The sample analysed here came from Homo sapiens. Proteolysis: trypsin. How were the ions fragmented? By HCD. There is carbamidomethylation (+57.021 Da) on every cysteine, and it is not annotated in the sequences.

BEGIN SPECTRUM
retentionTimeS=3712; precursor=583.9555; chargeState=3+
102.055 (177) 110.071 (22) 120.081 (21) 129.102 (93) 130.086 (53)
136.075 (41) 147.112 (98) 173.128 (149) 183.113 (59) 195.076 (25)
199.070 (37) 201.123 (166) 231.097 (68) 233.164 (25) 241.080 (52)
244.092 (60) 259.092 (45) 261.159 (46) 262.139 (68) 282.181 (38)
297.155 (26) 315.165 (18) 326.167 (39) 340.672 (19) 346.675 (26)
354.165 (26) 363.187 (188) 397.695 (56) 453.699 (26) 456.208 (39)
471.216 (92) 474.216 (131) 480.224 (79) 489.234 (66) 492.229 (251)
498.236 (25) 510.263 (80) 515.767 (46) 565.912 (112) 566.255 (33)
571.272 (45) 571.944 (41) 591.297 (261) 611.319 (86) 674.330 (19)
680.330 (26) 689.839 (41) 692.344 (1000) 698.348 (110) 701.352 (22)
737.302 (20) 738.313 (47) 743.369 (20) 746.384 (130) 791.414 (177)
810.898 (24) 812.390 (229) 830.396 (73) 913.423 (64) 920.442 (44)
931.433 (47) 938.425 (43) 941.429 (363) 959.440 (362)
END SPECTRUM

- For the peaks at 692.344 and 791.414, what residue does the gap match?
  For a gap of 99.070, the match is valine (V), with residue mass 99.068.

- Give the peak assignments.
  147.112 -> y1 +K, 262.139 -> y2 +D, 363.187 -> y3 +T, 492.229 -> y4 +E, 591.297 -> y5 +V, 692.344 -> y6 +T, 346.675 -> y6^2, 791.414 -> y7 +V, 689.839 -> y12^2, 746.384 -> y13^2 +I, 810.898 -> y14^2 +E, 259.092 -> b2 +EE, 315.165 -> b5^2 +IRT, 830.396 -> b7 +SN, 959.440 -> b8 +E, 480.224 -> b8^2, 129.102 -> y1-H2O, 130.086 -> y1-NH3, 474.216 -> y4-H2O, 674.330 -> y6-H2O, 241.080 -> b2-H2O, 354.165 -> b3-H2O, 510.263 -> b4-H2O, 611.319 -> b5-H2O, 698.348 -> b6-H2O, 812.390 -> b7-H2O, 941.429 -> b8-H2O, 471.216 -> b8-H2O^2, 571.272 -> b10-H2O^2, 102.055 -> a1, 231.097 -> a2, 173.128 -> internal VT-CO, 183.113 -> internal VT-H2O, 201.123 -> internal VT, 244.092 -> internal NE

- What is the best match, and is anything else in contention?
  {"EEIRTSNEVTVETDK": 0.99}

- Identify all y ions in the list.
  y1, y2, y3, y4, y5, y6, y7, y12, y13 and y14.

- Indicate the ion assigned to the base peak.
  m/z: 692.344 | Ion: y6 | Description: the last 6 residues (TVETDK), charge 1+